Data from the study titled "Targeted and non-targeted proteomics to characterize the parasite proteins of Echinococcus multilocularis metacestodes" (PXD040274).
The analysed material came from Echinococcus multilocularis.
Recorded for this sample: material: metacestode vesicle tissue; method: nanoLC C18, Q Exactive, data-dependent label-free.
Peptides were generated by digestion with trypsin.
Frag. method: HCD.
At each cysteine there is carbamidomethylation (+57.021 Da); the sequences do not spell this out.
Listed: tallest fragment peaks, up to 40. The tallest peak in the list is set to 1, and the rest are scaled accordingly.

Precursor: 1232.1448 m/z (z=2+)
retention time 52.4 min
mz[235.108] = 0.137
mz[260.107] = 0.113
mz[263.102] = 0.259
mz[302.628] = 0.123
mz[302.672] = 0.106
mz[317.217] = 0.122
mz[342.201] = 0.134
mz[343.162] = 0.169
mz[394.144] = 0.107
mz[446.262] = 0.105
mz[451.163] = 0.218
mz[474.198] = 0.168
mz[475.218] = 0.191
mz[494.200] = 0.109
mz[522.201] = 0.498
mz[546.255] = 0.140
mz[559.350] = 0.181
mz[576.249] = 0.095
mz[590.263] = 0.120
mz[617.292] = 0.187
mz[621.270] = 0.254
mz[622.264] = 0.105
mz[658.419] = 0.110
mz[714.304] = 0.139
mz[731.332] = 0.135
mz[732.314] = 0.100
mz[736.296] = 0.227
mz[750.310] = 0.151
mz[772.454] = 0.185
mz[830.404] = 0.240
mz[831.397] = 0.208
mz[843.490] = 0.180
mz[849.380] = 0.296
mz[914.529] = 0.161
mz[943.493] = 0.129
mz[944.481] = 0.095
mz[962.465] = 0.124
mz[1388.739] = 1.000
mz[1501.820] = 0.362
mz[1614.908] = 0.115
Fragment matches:
  317.22 y3 +GIK
  446.26 y4 +E
  559.35 y5 +L
  772.45 y7 +NV
  843.49 y8 +A
  914.53 y9 +A
  1388.74 y13
  1501.82 y14 +L
  1614.91 y15 +I
  263.10 b2 +DF
  394.14 b3 +M
  451.16 b4 +G
  522.20 b5 +A
  621.27 b6 +V
  736.30 b7 +D
  849.38 b8 +L
  962.47 b9 +I
  235.11 a2
  260.11 int MGA
  342.20 int DLI
  343.16 int GAVD
  475.22 int PTFE
  546.26 int PTFEA
  617.29 int PTFEAA
Putative peptide: DFMGAVDLILPTFEAANVLEGIK
Match confidence: 99%
Other candidates: none found
Modified residues: none
Mass error: -0.7 ppm
Share of listed intensity explained: 72%
Bond coverage: 15 of 22
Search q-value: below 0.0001
Taxon: Echinococcus multilocularis